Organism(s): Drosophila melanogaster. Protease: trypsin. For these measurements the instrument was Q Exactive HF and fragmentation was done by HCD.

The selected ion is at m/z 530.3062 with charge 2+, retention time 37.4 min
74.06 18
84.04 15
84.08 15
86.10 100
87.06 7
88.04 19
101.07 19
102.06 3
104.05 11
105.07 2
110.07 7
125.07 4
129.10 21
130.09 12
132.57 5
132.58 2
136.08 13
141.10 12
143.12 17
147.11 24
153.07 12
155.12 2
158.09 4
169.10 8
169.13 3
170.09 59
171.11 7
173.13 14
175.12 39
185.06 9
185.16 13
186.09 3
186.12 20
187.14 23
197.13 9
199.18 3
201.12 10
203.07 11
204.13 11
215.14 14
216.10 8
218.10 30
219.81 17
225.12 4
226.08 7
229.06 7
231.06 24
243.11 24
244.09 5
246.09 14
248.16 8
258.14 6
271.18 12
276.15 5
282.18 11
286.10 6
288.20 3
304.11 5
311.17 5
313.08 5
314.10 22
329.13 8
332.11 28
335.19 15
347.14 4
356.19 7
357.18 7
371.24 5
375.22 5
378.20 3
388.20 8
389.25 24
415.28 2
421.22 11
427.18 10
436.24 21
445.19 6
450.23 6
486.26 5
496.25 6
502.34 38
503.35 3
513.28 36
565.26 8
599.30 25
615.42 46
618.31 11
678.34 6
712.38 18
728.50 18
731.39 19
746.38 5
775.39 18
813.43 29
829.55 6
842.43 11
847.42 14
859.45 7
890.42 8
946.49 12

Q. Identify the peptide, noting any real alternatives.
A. DDTLLLK(+57.02)GK (fairly confident)

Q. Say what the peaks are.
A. [(74.06, "imm T"), (84.08, "imm K-NH3"), (86.10, "imm L/I"), (88.04, "a1"), (129.10, "y1-H2O"), (130.09, "y1-NH3"), (147.11, "y1"), (186.12, "y2-H2O"), (203.07, "a2"), (204.13, "y2"), (231.06, "b2"), (304.11, "a3"), (314.10, "b3-H2O"), (332.11, "b3"), (371.24, "y3-H2O"), (389.25, "y3"), (415.28, "y7^2"), (427.18, "b4-H2O"), (445.19, "b4"), (502.34, "y4"), (615.42, "y5"), (728.50, "y6"), (829.55, "y7")]